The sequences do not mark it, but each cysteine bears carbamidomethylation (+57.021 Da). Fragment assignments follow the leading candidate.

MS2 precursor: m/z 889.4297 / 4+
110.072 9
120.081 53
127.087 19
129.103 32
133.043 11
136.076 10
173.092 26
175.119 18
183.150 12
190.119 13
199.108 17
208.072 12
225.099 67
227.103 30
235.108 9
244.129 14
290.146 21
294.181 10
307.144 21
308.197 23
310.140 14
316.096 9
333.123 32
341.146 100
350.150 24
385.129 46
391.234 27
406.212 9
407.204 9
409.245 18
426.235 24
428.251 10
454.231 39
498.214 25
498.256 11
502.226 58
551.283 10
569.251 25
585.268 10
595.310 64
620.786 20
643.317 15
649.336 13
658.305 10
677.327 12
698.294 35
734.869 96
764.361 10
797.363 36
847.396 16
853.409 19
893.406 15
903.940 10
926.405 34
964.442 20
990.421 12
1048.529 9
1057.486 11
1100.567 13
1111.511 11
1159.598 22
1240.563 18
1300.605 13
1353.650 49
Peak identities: no ion series assigned
Peptide: no peptide assigned
Measured neutral mass: 3553.690 Da

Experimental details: Source organism: Mus musculus. Experimental condition: strain: C57BL/6J; material: isolated lung alveolar type 2 cells; genotype: Sftpc I73T knock-in with Emc3 deletion in AT2 cells (I73T/CreERT;Emc3 flox/flox). For digestion, trypsin was used. Mass spectrometer Q Exactive HF, fragmentation HCD.